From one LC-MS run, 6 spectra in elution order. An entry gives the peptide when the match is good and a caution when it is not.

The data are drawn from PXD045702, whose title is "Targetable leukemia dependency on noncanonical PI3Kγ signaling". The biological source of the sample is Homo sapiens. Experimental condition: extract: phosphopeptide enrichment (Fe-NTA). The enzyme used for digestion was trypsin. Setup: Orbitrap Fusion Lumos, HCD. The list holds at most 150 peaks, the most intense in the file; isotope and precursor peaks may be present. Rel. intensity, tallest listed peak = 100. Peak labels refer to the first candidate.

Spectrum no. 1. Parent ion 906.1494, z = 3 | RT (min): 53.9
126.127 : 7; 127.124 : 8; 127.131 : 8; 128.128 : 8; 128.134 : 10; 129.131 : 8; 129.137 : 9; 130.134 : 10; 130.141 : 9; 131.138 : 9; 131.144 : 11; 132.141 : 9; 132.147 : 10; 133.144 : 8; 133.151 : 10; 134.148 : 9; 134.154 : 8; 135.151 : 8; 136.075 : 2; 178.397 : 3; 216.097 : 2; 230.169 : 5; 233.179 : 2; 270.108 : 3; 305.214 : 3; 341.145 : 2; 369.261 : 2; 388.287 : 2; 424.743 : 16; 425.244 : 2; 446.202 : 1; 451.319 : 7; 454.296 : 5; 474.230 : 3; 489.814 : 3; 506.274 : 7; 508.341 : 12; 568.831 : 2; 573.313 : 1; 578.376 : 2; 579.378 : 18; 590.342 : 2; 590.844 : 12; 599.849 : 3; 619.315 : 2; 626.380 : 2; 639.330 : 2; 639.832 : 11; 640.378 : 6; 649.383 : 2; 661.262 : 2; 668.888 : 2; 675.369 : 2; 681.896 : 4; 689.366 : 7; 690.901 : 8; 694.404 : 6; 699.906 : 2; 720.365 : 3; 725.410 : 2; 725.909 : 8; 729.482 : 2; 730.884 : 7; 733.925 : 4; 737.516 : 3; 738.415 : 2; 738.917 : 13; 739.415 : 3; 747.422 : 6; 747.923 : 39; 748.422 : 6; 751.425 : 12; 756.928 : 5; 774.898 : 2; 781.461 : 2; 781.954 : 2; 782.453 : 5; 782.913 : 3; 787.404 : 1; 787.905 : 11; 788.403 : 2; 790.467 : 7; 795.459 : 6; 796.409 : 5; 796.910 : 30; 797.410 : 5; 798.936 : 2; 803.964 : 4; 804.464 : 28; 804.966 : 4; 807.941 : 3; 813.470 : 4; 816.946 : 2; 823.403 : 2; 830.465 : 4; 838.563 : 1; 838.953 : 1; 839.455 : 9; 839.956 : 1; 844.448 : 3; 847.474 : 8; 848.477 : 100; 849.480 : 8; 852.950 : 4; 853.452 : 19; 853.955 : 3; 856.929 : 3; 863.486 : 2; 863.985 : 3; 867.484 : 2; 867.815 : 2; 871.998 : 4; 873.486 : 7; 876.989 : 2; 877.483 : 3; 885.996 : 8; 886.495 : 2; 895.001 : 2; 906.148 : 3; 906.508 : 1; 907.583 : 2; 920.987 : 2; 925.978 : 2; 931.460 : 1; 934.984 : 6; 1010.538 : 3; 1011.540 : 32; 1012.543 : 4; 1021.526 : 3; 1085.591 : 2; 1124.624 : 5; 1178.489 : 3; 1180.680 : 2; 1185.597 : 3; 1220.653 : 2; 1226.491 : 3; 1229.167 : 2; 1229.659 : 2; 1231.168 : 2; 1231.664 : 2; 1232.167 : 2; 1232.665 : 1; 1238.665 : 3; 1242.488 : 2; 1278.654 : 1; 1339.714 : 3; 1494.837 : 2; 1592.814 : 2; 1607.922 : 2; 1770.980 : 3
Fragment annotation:
y6+ 848.477
b9-H3PO4++ 747.923
y7+ 1011.540
b9++ 796.910
b10-H3PO4++ 804.464
b10++ 853.452
y3+ 579.378
y6++ 424.743
b6-H3PO4++ 590.844
y5+ 751.425
y2+ 508.341
b9-H2O++ 787.905
reporter ion 131.144
b6++ 639.832
reporter ion 128.134
reporter ion 130.134
reporter ion 133.151
reporter ion 132.147
reporter ion 130.141
reporter ion 132.141
reporter ion 134.148
reporter ion 129.137
reporter ion 131.138
reporter ion 135.151
reporter ion 127.124
b11-H3PO4++ 885.996
reporter ion 133.144
reporter ion 129.131
b8-H3PO4++ 690.901
reporter ion 127.131
reporter ion 128.128
y6+ 13C 849.480
reporter ion 134.154
reporter ion 126.127
y7++ 506.274
y1+ 451.319
b8-H2O++ 730.884
b7++ 689.366
parent-H3PO4+++ 873.486
b7-H3PO4++ 640.378
b9-H3PO4++ 13C 748.422
b11++ 934.984
y4+ 694.404
y8+ 1124.624
b9++ 13C 797.410
b3-H3PO4++ 454.296
y7+ 13C 1012.543
y6-H2O+ 830.465
b10-H3PO4++ 13C 804.966
int. PGD 270.108
y9+ 1238.665
b10-H2O++ 844.448
y10+ 1339.714
b1+ 737.516
b10++ 13C 853.955
b11-H3PO4+ 1770.980
b4-H3PO4++ 489.814
parent+++ 906.148
intact tag 305.214
b10-H3PO4+ 1607.922
b9-H2O++ 13C 788.403
b1++ 369.261
int. PGDA 341.145
b9-H3PO4+ 1494.837
y9-H2O+ 1220.653
immonium Y 136.075
b11-H3PO4++ 13C 886.495
b6-H3PO4+ 1180.680
y6++ 13C 425.244
b11-H2O++ 925.978
b9+ 1592.814
int. TN 216.097
b5-H2O++ 573.313
b2+ 838.563
b6+ 1278.654
Proposed peptides:
1. [TMTpro]-K[TMTpro]TS[Phospho]ASDVTNIYPGDAGK[TMTpro]	moderate
2. [TMTpro]-K[TMTpro]T[Phospho]SASDVTNIYPGDAGK[TMTpro]	very weak
Too few site-determining ions to place the modification firmly.

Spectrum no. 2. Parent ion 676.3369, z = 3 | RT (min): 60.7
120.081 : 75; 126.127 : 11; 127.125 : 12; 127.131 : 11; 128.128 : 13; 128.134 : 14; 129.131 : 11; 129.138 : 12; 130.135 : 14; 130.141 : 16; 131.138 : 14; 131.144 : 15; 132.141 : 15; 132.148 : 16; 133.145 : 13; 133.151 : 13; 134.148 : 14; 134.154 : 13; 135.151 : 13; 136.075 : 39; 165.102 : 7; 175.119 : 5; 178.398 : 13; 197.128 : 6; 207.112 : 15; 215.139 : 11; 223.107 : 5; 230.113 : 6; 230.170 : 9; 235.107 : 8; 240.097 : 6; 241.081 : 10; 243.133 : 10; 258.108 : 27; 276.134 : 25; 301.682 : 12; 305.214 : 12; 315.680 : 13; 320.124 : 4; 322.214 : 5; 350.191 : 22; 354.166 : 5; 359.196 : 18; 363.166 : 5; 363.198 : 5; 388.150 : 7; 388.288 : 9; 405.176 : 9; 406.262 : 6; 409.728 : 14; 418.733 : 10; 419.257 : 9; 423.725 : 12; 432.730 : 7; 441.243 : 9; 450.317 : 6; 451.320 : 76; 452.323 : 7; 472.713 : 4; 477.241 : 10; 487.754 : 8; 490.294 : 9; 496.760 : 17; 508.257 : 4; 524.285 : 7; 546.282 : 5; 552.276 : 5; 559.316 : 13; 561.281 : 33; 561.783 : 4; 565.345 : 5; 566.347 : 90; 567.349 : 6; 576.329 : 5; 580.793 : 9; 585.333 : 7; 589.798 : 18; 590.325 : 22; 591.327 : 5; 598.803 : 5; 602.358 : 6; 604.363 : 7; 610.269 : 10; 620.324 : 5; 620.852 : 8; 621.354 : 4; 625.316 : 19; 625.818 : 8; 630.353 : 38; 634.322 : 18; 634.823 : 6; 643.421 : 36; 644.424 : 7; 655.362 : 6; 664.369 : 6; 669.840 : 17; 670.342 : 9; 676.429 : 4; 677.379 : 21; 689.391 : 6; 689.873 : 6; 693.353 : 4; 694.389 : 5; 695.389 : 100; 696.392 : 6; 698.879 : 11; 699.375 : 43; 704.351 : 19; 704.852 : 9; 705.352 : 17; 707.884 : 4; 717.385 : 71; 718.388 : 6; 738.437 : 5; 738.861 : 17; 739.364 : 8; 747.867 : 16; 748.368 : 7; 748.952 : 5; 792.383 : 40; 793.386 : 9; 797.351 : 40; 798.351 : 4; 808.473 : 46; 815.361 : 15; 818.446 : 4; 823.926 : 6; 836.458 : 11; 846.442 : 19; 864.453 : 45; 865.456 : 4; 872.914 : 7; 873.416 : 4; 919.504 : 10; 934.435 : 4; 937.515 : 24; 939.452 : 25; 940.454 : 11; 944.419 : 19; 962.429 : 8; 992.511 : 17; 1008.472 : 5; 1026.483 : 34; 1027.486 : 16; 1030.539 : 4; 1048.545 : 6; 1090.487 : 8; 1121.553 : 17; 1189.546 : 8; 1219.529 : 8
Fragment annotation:
y3+ 695.389
y2+ 566.347
y1+ 451.320
immonium F 120.081
b5-H3PO4+ 717.385
y4+ 808.473
b6-H3PO4+ 864.453
b5-H2O+ 797.351
b4-H3PO4+ 630.353
int. QE 258.108
int. FQ 276.134
y5+ 937.515
y3-H2O+ 677.379
b6-H2O+ 944.419
b8-H3PO4+ 1121.553
b7-H3PO4+ 992.511
reporter ion 130.141
reporter ion 132.148
reporter ion 131.144
int. SF-CO 207.112
b5+ 815.361
reporter ion 132.141
reporter ion 130.135
reporter ion 128.134
reporter ion 131.138
reporter ion 134.148
reporter ion 135.151
reporter ion 133.151
reporter ion 133.145
b3-H3PO4+ 559.316
reporter ion 134.154
reporter ion 128.128
reporter ion 129.138
reporter ion 127.125
intact tag 305.214
reporter ion 127.131
int. EL-CO 215.139
reporter ion 129.131
reporter ion 126.127
int. EL 243.133
y5-H2O+ 919.504
b1+ 419.257
b2+ 490.294
int. FQE 405.176
b8+ 1219.529
int. SF 235.107
b7+ 1090.487
b6+ 962.429
y1+ 13C 452.323
y6-H2O++ 524.285
y3+ 13C 696.392
int. QE-CO 230.113
y6-NH3+ 1048.545
int. QE-H2O 240.097
y2+ 13C 567.349
b5-H3PO4+ 13C 718.388
int. SFQ 363.166
b6-H3PO4+ 13C 865.456
b5-H2O+ 13C 798.351
a6+ 934.435
Proposed peptides:
1. [TMTpro]-NAS[Phospho]ASFQELEDK[TMTpro]	very strong

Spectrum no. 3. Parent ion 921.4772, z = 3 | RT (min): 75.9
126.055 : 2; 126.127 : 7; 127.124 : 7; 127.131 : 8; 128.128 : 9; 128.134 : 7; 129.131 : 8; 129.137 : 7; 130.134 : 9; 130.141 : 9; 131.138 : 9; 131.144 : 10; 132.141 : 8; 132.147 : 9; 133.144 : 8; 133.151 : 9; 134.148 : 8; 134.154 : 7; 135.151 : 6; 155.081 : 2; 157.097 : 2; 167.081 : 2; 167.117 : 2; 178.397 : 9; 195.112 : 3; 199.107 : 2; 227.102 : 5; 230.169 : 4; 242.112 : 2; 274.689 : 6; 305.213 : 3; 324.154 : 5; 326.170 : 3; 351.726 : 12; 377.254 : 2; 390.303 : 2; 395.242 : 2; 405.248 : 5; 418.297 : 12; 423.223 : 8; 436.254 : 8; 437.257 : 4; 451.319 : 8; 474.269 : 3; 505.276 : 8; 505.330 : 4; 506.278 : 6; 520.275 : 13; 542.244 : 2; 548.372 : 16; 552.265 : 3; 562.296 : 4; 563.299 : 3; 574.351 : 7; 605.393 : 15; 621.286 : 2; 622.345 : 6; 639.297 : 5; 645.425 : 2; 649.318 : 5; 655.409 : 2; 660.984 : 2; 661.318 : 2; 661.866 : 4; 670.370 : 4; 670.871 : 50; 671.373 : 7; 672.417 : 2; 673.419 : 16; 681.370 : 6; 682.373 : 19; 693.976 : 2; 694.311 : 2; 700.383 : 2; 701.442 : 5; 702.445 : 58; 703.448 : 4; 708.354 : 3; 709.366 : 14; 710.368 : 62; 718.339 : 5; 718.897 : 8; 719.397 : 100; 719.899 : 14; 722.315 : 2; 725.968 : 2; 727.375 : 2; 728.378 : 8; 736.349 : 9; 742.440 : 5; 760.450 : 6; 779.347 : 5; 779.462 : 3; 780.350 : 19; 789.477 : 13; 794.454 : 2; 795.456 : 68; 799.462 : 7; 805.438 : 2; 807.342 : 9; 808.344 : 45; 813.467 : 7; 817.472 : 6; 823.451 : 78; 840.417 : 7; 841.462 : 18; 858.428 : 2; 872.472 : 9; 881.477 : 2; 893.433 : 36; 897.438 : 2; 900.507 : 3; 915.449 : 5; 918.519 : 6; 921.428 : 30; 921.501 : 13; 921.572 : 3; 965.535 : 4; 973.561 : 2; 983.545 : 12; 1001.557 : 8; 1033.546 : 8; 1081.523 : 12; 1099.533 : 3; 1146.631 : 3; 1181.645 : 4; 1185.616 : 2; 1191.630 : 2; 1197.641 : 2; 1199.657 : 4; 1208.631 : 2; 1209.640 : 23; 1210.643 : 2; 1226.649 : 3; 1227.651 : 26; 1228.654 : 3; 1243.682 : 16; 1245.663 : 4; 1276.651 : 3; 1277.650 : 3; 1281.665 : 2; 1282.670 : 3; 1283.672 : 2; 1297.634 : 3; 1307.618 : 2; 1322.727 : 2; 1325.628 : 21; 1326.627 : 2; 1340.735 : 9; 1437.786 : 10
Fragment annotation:
y11++ 719.397
y4+ 702.445
y10++ 670.871
b10-H3PO4+ 1227.651
b10+ 1325.628
y2+ 548.372
y9+ 1243.682
b4-H3PO4+ 673.419
y3+ 605.393
y11++ 13C 719.899
y5+ 789.477
int. PPPLD 520.275
y4++ 351.726
b8-H2O+ 1081.523
b1+ 418.297
y11+ 1437.786
reporter ion 131.144
reporter ion 128.128
y10+ 1340.735
reporter ion 132.147
reporter ion 130.134
reporter ion 133.151
reporter ion 130.141
reporter ion 131.138
reporter ion 129.131
reporter ion 127.131
b8-H3PO4+ 1001.557
reporter ion 133.144
reporter ion 132.141
reporter ion 134.148
y7+ 1033.546
int. PPLD 423.223
y1+ 451.319
reporter ion 128.134
b5-H2O+ 840.417
reporter ion 129.137
b3-H3PO4+ 574.351
reporter ion 126.127
y10++ 13C 671.373
reporter ion 127.124
reporter ion 134.154
y2++ 274.689
y6+ 918.519
reporter ion 135.151
b5-H3PO4+ 760.450
y9++ 622.345
b6-H3PO4+ 817.472
b6+ 915.449
int. PE 227.102
int. PPPLDE 649.318
int. PPPL 405.248
int. PEP 324.154
int. PPLDES 639.297
b2+ 505.330
y10-H2O++ 661.866
y4+ 13C 703.448
intact tag 305.213
int. PPLDE 552.265
int. PP 195.112
a10+ 1297.634
b8+ 1099.533
b10-H3PO4+ 13C 1228.654
y9-NH3+ 1226.649
int. PLD 326.170
y8+ 1146.631
y6-H2O+ 900.507
int. PP-CO 167.117
b6-H2O+ 897.438
b10-H2O+ 1307.618
int. PLDES 542.244
b10+ 13C 1326.627
b5+ 858.428
int. GP 155.081
int. PE-CO 199.107
y5++ 395.242
int. SGP 242.112
a1+ 390.303
y10-H2O+ 1322.727
Proposed peptides:
1. [TMTpro]-LSS[Phospho]VSGPSPEPPPLDESPGPK[TMTpro]	strong

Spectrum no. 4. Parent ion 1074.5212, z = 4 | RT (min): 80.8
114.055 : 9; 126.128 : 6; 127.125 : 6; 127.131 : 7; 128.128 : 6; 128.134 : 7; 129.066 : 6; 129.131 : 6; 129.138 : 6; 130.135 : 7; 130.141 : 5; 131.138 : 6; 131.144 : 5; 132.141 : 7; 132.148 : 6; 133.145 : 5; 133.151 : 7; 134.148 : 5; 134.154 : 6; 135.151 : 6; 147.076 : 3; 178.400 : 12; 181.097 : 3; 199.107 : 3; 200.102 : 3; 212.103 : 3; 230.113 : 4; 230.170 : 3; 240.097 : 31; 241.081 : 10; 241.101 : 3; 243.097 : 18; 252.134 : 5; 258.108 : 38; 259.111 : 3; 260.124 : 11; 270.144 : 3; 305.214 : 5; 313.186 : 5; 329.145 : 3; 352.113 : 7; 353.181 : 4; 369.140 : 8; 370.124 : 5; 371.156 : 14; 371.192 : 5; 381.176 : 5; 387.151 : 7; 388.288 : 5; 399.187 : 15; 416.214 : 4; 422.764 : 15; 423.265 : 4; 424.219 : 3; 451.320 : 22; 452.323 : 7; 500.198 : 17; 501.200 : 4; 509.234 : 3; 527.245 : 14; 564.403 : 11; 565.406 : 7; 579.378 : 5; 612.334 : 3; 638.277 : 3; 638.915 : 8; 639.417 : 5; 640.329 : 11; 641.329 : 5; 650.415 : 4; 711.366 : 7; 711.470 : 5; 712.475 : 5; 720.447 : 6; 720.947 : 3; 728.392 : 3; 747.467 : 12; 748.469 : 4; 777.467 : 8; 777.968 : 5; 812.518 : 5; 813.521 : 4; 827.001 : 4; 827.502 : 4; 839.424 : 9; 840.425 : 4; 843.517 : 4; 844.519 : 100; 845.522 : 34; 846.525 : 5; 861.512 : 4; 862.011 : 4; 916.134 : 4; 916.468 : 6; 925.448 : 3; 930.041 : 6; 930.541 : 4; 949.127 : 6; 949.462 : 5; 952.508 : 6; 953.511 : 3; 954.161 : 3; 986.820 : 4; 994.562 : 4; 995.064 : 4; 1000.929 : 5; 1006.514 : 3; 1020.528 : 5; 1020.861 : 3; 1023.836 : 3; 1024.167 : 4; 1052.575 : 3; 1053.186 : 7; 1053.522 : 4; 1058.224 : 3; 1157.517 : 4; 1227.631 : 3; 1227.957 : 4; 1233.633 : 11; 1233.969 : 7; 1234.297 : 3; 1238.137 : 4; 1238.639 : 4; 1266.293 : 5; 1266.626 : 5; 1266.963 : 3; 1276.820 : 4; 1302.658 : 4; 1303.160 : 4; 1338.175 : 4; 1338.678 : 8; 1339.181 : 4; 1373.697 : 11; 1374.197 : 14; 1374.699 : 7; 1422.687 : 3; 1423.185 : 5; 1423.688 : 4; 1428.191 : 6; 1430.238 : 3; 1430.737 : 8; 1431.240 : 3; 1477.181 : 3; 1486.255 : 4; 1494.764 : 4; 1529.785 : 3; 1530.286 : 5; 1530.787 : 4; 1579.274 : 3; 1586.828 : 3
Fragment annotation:
y5+ 844.519
int. EQ 258.108
y5+ 13C 845.522
int. EQ-H2O 240.097
y1+ 451.320
b2+ 243.097
b4+ 500.198
y5++ 422.764
int. EPTA 399.187
b3+ 371.156
int. PTAEQ 527.245
y19-H3PO4++ 13C 1374.197
y4+ 747.467
y19-H3PO4++ 1373.697
int. PTAEQL 640.329
b1+ 114.055
int. EQE-H2O 369.140
y18-H3PO4++ 13C 1338.678
y6++ 638.915
y8++ 777.467
y20-H3PO4++ 13C 1430.737
y19-H3PO4++ 13C2 1374.699
int. EQE 387.151
reporter ion 130.135
y1+ 13C 452.323
reporter ion 132.141
reporter ion 133.151
reporter ion 127.131
reporter ion 128.134
reporter ion 128.128
reporter ion 131.138
reporter ion 129.131
y11-H3PO4++ 930.041
y7++ 720.447
reporter ion 135.151
reporter ion 132.148
reporter ion 129.138
reporter ion 127.125
reporter ion 126.128
reporter ion 134.154
reporter ion 130.141
int. QLA 313.186
reporter ion 131.144
y5+ 13C2 846.525
y19++ 13C 1423.185
y22-H3PO4++ 13C 1530.286
y8++ 13C 777.968
int. EQL 371.192
int. PTA-H2O 252.134
reporter ion 134.148
reporter ion 133.145
int. PTAEQL 13C 641.329
y2+ 579.378
y6++ 13C 639.417
intact tag 305.214
y3+ 650.415
y9++ 827.001
y12-H3PO4++ 994.562
y9++ 13C 827.502
y18-H3PO4++ 1338.175
y12-H3PO4++ 13C 995.064
int. EQL-H2O 353.181
y6+ 1276.820
b4+ 13C 501.200
y11-H3PO4++ 13C 930.541
y16-H3PO4++ 1238.137
y22-H3PO4++ 13C2 1530.787
y4+ 13C 748.469
y17-H3PO4++ 13C 1303.160
y19++ 13C2 1423.688
y18-H3PO4++ 13C2 1339.181
y5++ 13C 423.265
y17-H3PO4++ 1302.658
y10-H3PO4++ 13C 862.011
y16-H3PO4++ 13C 1238.639
int. EQ-CO 230.113
y10-H3PO4++ 861.512
y7++ 13C 720.947
y22-H3PO4++ 1529.785
int. PT-H2O 181.097
int. PTA 270.144
y20-H3PO4++ 1430.238
y19++ 1422.687
int. PT 199.107
int. AEQ 329.145
int. EQ 13C 259.111
int. AQ 200.102
int. EQ-H2O 13C 241.101
y20-H3PO4++ 13C2 1431.240
Proposed peptides:
1. [Acetyl]-AEQEPTAEQLAQIAAENEEDEHS[Phospho]VNYK[TMTpro]PPAQK[TMTpro]	very strong

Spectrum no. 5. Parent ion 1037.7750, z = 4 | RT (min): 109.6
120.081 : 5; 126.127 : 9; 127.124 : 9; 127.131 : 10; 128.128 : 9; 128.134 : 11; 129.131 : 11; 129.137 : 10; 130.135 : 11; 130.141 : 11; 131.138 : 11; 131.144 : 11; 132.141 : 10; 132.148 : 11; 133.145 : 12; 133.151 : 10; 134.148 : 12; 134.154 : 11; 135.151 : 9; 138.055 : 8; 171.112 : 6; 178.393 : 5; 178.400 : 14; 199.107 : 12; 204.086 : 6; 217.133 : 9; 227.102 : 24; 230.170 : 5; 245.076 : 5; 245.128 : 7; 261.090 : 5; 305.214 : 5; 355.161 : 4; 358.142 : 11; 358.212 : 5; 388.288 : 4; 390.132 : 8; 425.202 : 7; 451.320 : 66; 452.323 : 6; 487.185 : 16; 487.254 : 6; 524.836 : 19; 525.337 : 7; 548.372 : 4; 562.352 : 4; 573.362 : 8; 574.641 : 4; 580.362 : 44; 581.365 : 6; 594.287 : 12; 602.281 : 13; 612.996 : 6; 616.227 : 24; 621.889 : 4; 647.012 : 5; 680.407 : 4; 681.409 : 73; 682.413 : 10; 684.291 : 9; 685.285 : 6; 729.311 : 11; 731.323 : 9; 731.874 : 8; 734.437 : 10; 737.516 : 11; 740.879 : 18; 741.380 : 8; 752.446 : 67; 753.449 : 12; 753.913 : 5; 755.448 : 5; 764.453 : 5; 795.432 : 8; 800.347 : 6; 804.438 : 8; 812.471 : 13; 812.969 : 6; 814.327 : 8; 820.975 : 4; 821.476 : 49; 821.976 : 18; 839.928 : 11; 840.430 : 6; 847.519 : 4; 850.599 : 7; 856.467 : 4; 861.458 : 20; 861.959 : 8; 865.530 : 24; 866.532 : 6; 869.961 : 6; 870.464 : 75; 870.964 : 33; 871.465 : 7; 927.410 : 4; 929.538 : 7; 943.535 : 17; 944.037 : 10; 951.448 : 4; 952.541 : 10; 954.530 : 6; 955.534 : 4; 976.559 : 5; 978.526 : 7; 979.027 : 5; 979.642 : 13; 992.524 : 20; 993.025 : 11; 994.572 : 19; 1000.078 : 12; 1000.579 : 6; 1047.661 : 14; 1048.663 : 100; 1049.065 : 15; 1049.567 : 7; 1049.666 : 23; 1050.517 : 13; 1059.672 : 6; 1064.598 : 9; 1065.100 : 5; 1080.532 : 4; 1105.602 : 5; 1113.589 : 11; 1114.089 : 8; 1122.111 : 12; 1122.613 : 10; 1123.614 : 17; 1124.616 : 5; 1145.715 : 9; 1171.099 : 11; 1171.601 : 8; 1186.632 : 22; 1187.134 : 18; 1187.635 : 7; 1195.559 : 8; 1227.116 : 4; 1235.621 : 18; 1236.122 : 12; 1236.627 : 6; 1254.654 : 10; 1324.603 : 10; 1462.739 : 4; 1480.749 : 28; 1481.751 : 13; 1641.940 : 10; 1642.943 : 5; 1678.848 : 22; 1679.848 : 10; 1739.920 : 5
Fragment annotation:
b4-H3PO4+ 1048.663
b10++ 870.464
y3+ 681.409
y4+ 752.446
y1+ 451.320
b10-H3PO4++ 821.476
y2+ 580.362
b10++ 13C 870.964
y10+ 1480.749
y5+ 865.530
int. PEMEE 616.227
int. EP 227.102
b4-H3PO4+ 13C 1049.666
y12+ 1678.848
b16-H3PO4++ 1186.632
b10-H2O++ 861.458
b12++ 992.524
y6+ 994.572
b4-H3PO4++ 524.836
b10-H3PO4++ 13C 821.976
b16-H3PO4++ 13C 1187.134
y10++ 740.879
b16++ 1235.621
y7+ 1123.614
b12-H3PO4++ 943.535
int. PEME 487.185
b13++ 1049.065
y10+ 13C 1481.751
b3+ 979.642
int. PFLED 602.281
b13-H3PO4++ 1000.078
reporter ion 133.145
int. PPPSTN 594.287
int. PT 199.107
b15-H3PO4++ 1122.111
y4+ 13C 753.449
reporter ion 134.148
b16++ 13C 1236.122
b12++ 13C 993.025
reporter ion 134.154
reporter ion 131.144
b14++ 1113.589
reporter ion 132.148
int. PEM 358.142
b1+ 737.516
reporter ion 131.138
reporter ion 130.141
reporter ion 128.134
reporter ion 130.135
b15++ 1171.099
int. PEMEEL 729.311
y12++ 839.928
reporter ion 129.131
reporter ion 133.151
b12-H3PO4++ 13C 944.037
reporter ion 129.137
y12+ 13C 1679.848
y8+ 1254.654
reporter ion 127.131
reporter ion 132.141
b10-H3PO4+ 1641.940
y3+ 13C 682.413
b15-H3PO4++ 13C 1122.613
y4-H2O+ 734.437
int. PFLEDE 731.323
reporter ion 135.151
reporter ion 128.128
reporter ion 127.124
b5-H3PO4+ 1145.715
reporter ion 126.127
int. PF-CO 217.133
b14-H3PO4++ 1064.598
b10-H2O++ 13C 861.959
b9-H2O++ 804.438
b14++ 13C 1114.089
y10-H2O++ 731.874
int. EME 390.132
b5-H3PO4++ 573.362
y10++ 13C 741.380
b15++ 13C 1171.601
b13++ 13C 1049.567
b2+ 850.599
int. PF 245.128
int. EPTP 425.202
b4-H3PO4++ 13C 525.337
b10++ 13C2 871.465
b16-H3PO4++ 13C2 1187.635
y2+ 13C 581.365
int. PFLE 487.254
y1+ 13C 452.323
y5+ 13C 866.532
int. PT-CO 171.112
b13-H3PO4++ 13C 1000.579
y12++ 13C 840.430
int. PTPEME 685.285
b16++ 13C2 1236.627
b14-H3PO4++ 13C 1065.100
intact tag 305.214
int. EM 261.090
y7+ 13C 1124.616
int. PFL 358.212
y6-H2O+ 976.559
b8-H2O++ 753.913
b10+ 1739.920
b10-H3PO4+ 13C 1642.943
y7-H2O+ 1105.602
int. ED 245.076
b9-H3PO4++ 764.453
immonium F 120.081
y2-H2O+ 562.352
y5-H2O+ 847.519
y10-H2O+ 1462.739
b6-H3PO4++ 621.889
Proposed peptides:
1. [TMTpro]-K[TMTpro]LES[Phospho]PPPSTNPFLEDEPTPEMEELATEK[TMTpro]	very strong

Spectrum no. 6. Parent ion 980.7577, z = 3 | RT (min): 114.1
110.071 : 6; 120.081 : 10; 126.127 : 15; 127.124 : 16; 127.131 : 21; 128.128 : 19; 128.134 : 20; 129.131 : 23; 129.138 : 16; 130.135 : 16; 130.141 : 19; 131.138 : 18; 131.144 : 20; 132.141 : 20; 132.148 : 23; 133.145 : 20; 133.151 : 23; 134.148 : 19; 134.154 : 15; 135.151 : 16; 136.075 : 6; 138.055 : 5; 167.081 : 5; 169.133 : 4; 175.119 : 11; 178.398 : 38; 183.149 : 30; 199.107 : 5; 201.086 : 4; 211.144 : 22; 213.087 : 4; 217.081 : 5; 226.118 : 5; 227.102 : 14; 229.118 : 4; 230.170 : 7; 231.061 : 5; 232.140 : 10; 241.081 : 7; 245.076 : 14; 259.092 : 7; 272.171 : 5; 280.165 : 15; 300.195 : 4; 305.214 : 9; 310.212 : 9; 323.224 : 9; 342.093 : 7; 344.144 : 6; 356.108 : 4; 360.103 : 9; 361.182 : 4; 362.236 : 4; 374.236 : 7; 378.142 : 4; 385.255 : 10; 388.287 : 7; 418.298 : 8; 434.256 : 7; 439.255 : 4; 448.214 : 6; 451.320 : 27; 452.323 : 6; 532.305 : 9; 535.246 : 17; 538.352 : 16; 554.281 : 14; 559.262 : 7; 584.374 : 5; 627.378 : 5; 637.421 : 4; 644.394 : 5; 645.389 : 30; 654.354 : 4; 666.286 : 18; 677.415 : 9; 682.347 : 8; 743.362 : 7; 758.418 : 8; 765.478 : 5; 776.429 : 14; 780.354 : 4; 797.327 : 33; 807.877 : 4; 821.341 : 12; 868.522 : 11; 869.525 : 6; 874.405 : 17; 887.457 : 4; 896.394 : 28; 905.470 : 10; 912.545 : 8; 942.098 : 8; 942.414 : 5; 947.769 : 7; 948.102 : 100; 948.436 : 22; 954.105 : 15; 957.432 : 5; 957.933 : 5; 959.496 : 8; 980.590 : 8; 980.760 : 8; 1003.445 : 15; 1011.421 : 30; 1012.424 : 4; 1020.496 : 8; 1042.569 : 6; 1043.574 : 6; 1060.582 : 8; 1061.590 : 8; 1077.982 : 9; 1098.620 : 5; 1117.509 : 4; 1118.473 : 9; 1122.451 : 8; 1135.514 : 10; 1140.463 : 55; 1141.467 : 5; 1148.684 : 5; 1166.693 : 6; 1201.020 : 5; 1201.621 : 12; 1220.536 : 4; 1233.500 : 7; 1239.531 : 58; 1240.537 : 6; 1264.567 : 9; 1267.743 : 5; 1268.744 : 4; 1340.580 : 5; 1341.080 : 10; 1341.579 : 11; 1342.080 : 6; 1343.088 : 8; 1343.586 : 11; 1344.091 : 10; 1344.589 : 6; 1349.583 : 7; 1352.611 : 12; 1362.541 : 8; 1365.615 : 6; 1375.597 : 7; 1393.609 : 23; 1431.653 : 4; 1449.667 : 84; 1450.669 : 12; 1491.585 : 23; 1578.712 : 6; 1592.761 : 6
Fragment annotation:
parent-H3PO4+++ 948.102
y13+ 1449.667
y11+ 1239.531
y10+ 1140.463
y7+ 797.327
y9+ 1011.421
int. PI-CO 183.149
b4-H3PO4+ 645.389
y8+ 896.394
reporter ion 132.148
reporter ion 133.151
reporter ion 129.131
b10-H3PO4+ 1393.609
b10+ 1491.585
parent-H3PO4+++ 13C 948.436
int. PI 211.144
reporter ion 127.131
reporter ion 132.141
reporter ion 128.134
reporter ion 133.145
reporter ion 131.144
reporter ion 134.148
reporter ion 128.128
reporter ion 130.141
y6+ 666.286
reporter ion 131.138
y5+ 535.246
b5+ 874.405
reporter ion 129.138
reporter ion 130.135
reporter ion 127.124
reporter ion 135.151
reporter ion 126.127
b6+ 1003.445
reporter ion 134.154
int. EP 227.102
b5-H3PO4+ 776.429
int. PIVED 554.281
int. ED 245.076
y12+ 1352.611
y13+ 13C 1450.669
y1+ 175.119
b8-H3PO4+ 1135.514
b6-H3PO4+ 905.470
y2+ 232.140
b9-H3PO4+ 1264.567
int. EDD 360.103
b3-H3PO4+ 532.305
int. PIV 310.212
b7+ 1118.473
intact tag 305.214
b7-H3PO4+ 1020.496
y10-H2O+ 1122.451
b9+ 1362.541
b4+ 743.362
b8+ 1233.500
int. EE-H2O 241.081
int. EDD-H2O 342.093
int. EE 259.092
y11+ 13C 1240.537
int. VED 344.144
y4+ 448.214
y14+ 1578.712
y10+ 13C 1141.467
int. SE 217.081
int. DD 231.061
int. EP-CO 199.107
y13-H2O+ 1431.653
int. VE 229.118
y9+ 13C 1012.424
y3+ 361.182
int. EPIV 439.255
b1+ 362.236
Proposed peptides:
1. [TMTpro]-GTS[Phospho]LMEDDEEPIVEDVMMSSEGR	moderate
2. [TMTpro]-GT[Phospho]SLMEDDEEPIVEDVMMSSEGR	very weak
Too few site-determining ions to place the modification firmly.